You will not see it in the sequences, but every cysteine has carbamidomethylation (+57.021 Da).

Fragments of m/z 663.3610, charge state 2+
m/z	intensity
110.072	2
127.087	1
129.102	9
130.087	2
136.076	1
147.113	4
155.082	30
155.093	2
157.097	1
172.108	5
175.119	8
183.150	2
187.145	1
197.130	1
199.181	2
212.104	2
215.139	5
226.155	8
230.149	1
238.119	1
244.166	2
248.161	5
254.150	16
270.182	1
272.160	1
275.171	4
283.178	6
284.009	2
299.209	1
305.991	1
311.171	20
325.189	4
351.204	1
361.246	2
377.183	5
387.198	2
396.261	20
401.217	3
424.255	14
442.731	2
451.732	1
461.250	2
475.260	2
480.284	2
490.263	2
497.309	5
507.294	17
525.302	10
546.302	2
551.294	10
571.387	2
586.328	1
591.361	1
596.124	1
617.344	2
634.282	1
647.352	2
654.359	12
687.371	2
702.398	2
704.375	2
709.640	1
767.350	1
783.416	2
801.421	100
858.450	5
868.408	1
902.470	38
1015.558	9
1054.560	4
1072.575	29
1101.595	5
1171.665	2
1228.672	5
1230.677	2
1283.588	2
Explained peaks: 175.119 (y1 +R), 475.260 (y4 +QTA), 546.302 (y5 +A), 617.344 (y6 +A), 704.375 (y7 +S), 801.421 (y8 +P), 401.217 (y8^2), 902.470 (y9 +T), 451.732 (y9^2), 1015.558 (y10 +L), 1072.575 (y11 +G), 1171.665 (y12 +V), 586.328 (y12^2), 1228.672 (y13 +G), 155.082 (b2 +PG), 254.150 (b3 +V), 311.171 (b4 +G), 424.255 (b5 +L), 525.302 (b6 +T), 783.416 (y8-H2O), 442.731 (y9-H2O^2), 1054.560 (y11-H2O), 507.294 (b6-H2O), 127.087 (a2), 226.155 (a3), 283.178 (a4), 396.261 (a5), 497.309 (a6), 654.359 (prec-H2O^2), 129.102 (int. GV-CO), 157.097 (int. GV), 187.145 (int. LT-CO), 197.130 (int. LT-H2O), 215.139 (int. LT), 270.182 (int. VGL), 272.160 (int. GLT)
Call: PGVGLTPSAAQTAR
Reliability: 99%
Next best: nothing close
Modified residues: none
Molecular formula: C56H96N18O19
Theoretical neutral mass: 1324.7099 Da
Error: -1.9 ppm
Backbone bonds with an ion: 11 of 13
From protein: Lymphotoxin-alpha (LTA, P01374)
Location: 36-49
Measured neutral mass: 1324.707 Da

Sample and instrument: Species: Homo sapiens. Tandem mass spectra were obtained by HCD.